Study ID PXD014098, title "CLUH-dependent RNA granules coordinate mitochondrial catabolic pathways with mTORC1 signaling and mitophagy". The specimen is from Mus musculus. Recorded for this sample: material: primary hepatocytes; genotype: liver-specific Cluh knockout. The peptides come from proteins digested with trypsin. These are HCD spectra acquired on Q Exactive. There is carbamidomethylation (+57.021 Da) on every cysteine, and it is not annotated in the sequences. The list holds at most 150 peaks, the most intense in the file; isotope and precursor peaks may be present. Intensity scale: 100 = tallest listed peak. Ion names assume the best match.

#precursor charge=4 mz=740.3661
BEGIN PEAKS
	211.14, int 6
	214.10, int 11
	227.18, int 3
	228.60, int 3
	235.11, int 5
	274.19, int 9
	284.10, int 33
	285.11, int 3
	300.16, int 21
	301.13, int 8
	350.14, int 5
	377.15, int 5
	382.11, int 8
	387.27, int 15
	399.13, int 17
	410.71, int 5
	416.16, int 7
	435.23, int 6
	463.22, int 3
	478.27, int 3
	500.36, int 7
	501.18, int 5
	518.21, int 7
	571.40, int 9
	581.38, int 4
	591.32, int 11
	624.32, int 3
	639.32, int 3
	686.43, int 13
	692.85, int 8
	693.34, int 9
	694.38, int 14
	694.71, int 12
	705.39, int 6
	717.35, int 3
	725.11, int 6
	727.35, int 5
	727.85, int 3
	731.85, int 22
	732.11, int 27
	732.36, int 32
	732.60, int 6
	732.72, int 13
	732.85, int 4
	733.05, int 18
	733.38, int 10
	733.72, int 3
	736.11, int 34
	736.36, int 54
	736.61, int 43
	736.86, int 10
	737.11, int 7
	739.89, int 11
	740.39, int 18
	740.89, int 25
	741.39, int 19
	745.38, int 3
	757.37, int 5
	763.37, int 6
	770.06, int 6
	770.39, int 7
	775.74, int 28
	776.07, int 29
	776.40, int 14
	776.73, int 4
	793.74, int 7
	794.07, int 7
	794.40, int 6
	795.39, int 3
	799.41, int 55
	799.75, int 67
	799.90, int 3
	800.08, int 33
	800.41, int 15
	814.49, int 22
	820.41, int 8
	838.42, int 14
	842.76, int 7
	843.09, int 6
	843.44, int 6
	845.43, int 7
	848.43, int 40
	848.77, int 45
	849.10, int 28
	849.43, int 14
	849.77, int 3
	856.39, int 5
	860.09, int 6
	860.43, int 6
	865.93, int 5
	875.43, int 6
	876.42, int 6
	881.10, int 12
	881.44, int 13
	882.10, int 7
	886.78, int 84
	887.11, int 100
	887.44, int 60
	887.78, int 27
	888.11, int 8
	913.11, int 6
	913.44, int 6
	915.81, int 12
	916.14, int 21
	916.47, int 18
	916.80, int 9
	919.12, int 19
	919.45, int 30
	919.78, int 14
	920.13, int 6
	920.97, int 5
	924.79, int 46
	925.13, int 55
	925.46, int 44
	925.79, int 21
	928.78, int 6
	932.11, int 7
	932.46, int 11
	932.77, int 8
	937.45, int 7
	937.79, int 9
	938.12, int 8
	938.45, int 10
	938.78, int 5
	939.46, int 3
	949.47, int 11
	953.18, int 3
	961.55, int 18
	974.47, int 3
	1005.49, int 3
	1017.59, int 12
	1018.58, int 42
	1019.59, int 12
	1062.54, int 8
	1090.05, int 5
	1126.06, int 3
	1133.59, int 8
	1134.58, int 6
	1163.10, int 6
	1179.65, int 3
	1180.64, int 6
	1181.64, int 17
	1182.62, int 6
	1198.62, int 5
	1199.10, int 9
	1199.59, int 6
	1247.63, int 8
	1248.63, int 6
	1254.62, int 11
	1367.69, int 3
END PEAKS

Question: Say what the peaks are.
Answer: 705.39 = y6, 820.41 = y7, 410.71 = y7++, 949.47 = y8, 1062.54 = y9, 1133.59 = y10, 1247.63 = y11, 624.32 = y11++, 692.85 = y12++, 694.38 = y18+++, 732.72 = y19+++, 1163.10 = y20++, 775.74 = y20+++, 1198.62 = y21++, 799.41 = y21+++, 848.43 = y22+++, 886.78 = y23+++, 924.79 = y24+++, 301.13 = b2, 416.16 = b3, 1005.49 = b17++, 1090.05 = y19-NH3++, 284.10 = b2-NH3, 399.13 = b3-NH3, 736.11 = prec-NH3++++, 377.15 = int NDF, 285.11 = b2-NH3 M+1, 693.34 = y12++ M+1, 694.71 = y18+++ M+1, 733.05 = y19+++ M+1, 733.38 = y19+++ M+2, 733.72 = y19+++ M+3, 736.36 = prec-NH3++++ M+1, 736.61 = prec-NH3++++ M+2, 736.86 = prec-NH3++++ M+3, 776.07 = y20+++ M+1, 776.40 = y20+++ M+2, 776.73 = y20+++ M+3, 799.75 = y21+++ M+1, 800.08 = y21+++ M+2, 800.41 = y21+++ M+3, 848.77 = y22+++ M+1, 849.10 = y22+++ M+2, 887.11 = y23+++ M+1, 887.44 = y23+++ M+2, 887.78 = y23+++ M+3, 925.13 = y24+++ M+1, 925.46 = y24+++ M+2, 925.79 = y24+++ M+3, 1248.63 = y11 M+1

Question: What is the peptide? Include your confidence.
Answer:
* WNDFAEDSLRVIQHNALEDRSISDK [99%]

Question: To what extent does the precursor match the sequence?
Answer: The theoretical m/z is 740.3640, which gives an error of +2.9 ppm.

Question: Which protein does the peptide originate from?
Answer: Dynamin-like GTPase OPA1, mitochondrial (Opa1, P58281), residues 714 to 738 (shared; other genes: 1).

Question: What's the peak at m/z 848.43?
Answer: Peak m/z 848.43 -> y22+++: the last 22 residues (FAEDSLRVIQHNALEDRSISDK), charge 3+.